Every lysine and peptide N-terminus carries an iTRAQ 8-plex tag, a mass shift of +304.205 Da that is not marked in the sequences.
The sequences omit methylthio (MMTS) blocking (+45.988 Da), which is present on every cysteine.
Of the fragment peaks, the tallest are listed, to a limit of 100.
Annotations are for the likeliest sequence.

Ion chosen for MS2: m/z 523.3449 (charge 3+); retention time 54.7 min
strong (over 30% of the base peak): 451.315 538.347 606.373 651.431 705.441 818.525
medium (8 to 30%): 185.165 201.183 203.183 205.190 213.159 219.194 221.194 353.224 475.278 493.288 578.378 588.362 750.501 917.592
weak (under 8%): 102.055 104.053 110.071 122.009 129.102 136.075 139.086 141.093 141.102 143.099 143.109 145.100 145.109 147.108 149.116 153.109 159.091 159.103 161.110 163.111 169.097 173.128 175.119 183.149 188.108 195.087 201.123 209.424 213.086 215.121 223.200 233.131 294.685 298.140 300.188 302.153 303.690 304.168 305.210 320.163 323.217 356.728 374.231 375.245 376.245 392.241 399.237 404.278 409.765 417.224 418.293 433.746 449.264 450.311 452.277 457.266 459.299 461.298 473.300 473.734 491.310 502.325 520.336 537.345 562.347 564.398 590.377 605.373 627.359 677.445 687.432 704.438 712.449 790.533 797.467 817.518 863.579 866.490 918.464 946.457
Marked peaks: 451.315 (y1), 538.347 (y2), 651.431 (y3), 750.501 (y4), 863.579 (y5), 392.241 (b1), 493.288 (b2), 606.373 (b3), 705.441 (b4), 818.525 (b5), 917.592 (b6), 520.336 (y2-H2O), 475.278 (b2-H2O), 588.362 (b3-H2O), 687.432 (b4-H2O), 578.378 (a3), 677.445 (a4), 790.533 (a5), 173.128 (internal-IS-CO), 185.165 (internal-LV-CO), 201.123 (internal-IS), 213.159 (internal-LV), 300.188 (internal-VIS), 305.210 (cleaved tag)
Rank 1: STLVIVISK [almost certain]
Modified residues: only the fixed ones
Molecular formula: C58[13C]14H130N16[15N]2O19
Precursor error: -2.6 ppm
Explained intensity: 61%
Bond coverage: 8 of 8
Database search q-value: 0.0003

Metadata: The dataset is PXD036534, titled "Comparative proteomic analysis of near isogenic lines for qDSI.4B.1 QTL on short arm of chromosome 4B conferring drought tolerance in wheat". Organism: Triticum aestivum. Conditions of this sample: strain: near-isogenic line pair qDSI.4B.1-8; material: flag leaf; time: 7 days after anthesis; fraction: 8. The peptides come from proteins digested with trypsin. Instrument used: Q Exactive HF.